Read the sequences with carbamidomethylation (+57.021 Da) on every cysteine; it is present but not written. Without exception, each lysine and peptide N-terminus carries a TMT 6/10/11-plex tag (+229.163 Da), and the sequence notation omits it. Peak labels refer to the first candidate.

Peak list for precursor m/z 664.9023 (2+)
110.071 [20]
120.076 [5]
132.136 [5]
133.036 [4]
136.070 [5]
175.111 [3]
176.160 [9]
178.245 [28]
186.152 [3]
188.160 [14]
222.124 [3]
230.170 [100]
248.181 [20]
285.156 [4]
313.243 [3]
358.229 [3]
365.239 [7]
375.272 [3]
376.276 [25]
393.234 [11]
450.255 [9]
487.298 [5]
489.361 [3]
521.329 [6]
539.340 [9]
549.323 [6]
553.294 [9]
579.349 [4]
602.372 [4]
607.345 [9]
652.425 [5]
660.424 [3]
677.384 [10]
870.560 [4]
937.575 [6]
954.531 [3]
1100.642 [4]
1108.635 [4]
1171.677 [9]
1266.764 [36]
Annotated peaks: y1 +K = 376.276, y2 +Y = 539.340, y3 +L = 652.425, b1 +Y = 393.234, b2 +G = 450.255, b3 +V = 549.323, b4 +Q = 677.384, a1 = 365.239, a3 = 521.329, GVQ internal = 285.156, cleaved tag = 230.170
What it could be:
1) YGVQLYK (0.99)
Calculated monoisotopic mass: 1327.7906 Da
Error: -0.4 ppm
Explained intensity: 45%
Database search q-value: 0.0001
Species: Homo sapiens
Precursor neutral mass: 1327.790 Da
Residues the ladder does not order: none

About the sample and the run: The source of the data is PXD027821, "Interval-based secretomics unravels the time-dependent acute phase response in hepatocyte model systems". Sample source (organism): Homo sapiens. Secretomes dried, processed by SP3, digested with trypsin/LysC, TMT-labelled, pooled, high-pH reversed-phase fractionated into 8 fractions; nanoLC C18 50 cm, DDA on Q Exactive Plus or Orbitrap Fusion Lumos. Experimental condition: material: secretome (cell culture supernatant). Proteolytic enzyme: trypsin.